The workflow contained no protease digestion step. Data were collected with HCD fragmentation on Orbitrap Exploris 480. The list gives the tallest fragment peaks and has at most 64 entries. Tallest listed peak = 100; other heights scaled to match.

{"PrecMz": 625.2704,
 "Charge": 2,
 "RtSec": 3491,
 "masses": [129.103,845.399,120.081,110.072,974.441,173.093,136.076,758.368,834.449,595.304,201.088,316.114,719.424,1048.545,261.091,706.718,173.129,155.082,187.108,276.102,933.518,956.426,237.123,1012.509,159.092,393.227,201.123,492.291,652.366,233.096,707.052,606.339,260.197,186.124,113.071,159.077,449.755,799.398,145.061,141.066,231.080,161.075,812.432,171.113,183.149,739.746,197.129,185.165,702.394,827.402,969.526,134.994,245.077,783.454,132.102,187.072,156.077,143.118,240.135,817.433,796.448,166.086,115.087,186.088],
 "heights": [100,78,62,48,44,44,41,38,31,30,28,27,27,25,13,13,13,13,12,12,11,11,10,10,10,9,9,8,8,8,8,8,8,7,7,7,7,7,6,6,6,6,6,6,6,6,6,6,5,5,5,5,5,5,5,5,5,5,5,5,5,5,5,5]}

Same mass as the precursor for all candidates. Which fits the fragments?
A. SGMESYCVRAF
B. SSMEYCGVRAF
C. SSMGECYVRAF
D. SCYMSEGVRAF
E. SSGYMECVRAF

A fits best. Matched b and y ions stand at 10 for A, 4 for B, 5 for C, 4 for D and 5 for E.

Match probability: 99%
Ion assignments: 166.086 [y1]; 237.123 [y2]; 393.227 [y3]; 492.291 [y4]; 595.304 [y5]; 758.368 [y6]; 845.399 [y7]; 974.441 [y8]; 145.061 [b2]; 276.102 [b3]; 956.426 [y8-H2O]; 120.081 [Imm-F]; 136.076 [Imm-Y]
Apparently also in the isolation window: AEDVDLRVNFA, 2+, precursor 624.82. Ions: 201.088 [b2]; 316.114 [b3]; 606.339 [y5]; 719.424 [y6]; 799.398 [b7]; 834.449 [y7]; 933.518 [y8]; 1012.509 [b9]; 1048.545 [y9]